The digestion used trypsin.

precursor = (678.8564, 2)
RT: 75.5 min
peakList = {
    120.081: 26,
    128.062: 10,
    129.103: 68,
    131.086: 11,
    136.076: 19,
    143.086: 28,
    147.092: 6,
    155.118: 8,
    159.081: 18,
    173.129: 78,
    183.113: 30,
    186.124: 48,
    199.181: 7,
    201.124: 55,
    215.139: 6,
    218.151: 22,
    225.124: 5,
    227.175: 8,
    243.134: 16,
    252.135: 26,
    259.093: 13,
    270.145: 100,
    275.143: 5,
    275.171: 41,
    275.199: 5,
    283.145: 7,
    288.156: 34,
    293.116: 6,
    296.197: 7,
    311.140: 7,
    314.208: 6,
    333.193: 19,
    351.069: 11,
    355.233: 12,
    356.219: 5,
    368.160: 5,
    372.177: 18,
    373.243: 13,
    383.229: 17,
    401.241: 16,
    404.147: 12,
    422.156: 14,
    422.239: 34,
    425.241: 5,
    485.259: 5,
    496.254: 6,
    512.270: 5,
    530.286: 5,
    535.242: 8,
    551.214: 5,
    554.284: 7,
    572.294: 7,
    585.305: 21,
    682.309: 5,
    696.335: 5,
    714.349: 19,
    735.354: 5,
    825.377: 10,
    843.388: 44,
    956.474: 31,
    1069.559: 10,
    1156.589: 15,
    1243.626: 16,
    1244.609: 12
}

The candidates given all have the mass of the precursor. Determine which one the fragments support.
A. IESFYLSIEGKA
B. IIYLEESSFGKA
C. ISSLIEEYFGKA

Best fit: C
Tally of matched b and y ions: 4 for A, 5 for B and 13 for C.

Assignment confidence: firm, 99%
Identified fragments: y2 218.151, y3 275.171, y4 422.239, y5 585.305, y6 714.349, y7 843.388, y8 956.474, y9 1069.559, y10 1156.589, y11 1243.626, b2 201.124, b3 288.156, b4 401.241, y6-H2O 696.335, y7-H2O 825.377, b2-H2O 183.113, b3-H2O 270.145, b4-H2O 383.229, a2 173.129, a4 373.243, internal-GK 186.124, internal-LI-CO 199.181, internal-IE-CO 215.139, internal-IE-H2O 225.124, internal-LI 227.175, internal-IE 243.134, internal-EE 259.093, internal-YF-CO 283.145, internal-EY 293.116, internal-SLI-H2O 296.197, internal-YF 311.140, internal-SLI 314.208, internal-FGK 333.193, internal-LIE 356.219, internal-YFG 368.160, internal-IEE 372.177, internal-EEY-H2O 404.147, internal-EEY 422.156, internal-LIEE 485.259, internal-YFGK 496.254, internal-IEEY 535.242, Imm-F 120.081, Imm-Y 136.076